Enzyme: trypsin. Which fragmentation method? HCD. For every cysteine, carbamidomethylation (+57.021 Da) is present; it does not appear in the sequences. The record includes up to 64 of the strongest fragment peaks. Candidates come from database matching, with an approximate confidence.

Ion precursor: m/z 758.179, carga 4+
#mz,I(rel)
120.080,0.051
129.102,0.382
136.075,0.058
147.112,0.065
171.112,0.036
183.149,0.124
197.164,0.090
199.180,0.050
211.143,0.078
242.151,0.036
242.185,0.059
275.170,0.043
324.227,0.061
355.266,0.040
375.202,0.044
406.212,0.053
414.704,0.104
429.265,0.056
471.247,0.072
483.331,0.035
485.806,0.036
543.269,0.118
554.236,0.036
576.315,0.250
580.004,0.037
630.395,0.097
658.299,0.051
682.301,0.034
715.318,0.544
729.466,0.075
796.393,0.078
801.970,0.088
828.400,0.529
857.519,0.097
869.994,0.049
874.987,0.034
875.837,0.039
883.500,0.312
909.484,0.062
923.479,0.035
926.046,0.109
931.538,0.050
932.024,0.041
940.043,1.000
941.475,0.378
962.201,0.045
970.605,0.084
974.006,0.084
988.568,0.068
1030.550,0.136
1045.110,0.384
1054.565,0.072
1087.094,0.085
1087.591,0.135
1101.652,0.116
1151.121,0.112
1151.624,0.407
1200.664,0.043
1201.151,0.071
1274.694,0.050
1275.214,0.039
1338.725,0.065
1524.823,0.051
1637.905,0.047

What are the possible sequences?
KILGAFVQIITFRDYLPILLGDHMQK
How sure: 99%

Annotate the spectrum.
120.080  Imm-F
129.102  y1-H2O
136.075  Imm-Y
147.112  y1
171.112  internal-LG
183.149  internal-LP-CO
211.143  internal-LP
242.151  internal-QI
242.185  b2
275.170  y2
324.227  internal-LPI
355.266  b3
375.202  internal-FVQ
406.212  y3
414.704  y7++
429.265  b8++
471.247  y8++
483.331  b5
485.806  b9++
543.269  y4
576.315  y10++
630.395  b6
658.299  y5
715.318  y6
729.466  b7
801.970  b14++
828.400  y7
857.519  b8
874.987  b15-NH3++
883.500  b15++
923.479  y15++
931.538  b16-NH3++
940.043  b16++
970.605  b9
974.006  y16++
988.568  b17++
1030.550  y17++
1045.110  b18++
1054.565  y9
1087.094  y18++
1087.591  y18++ isotope
1101.652  b19++
1151.121  y19++
1151.624  y10
1200.664  y20++

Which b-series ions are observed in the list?
b2, b3, b5, b6, b7, b8, b9, b14, b15, b16, b17, b18 and b19.

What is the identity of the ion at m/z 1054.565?
m/z 1054.565 is labelled y9, which refers to the last 9 residues (ILLGDHMQK), charge 1+.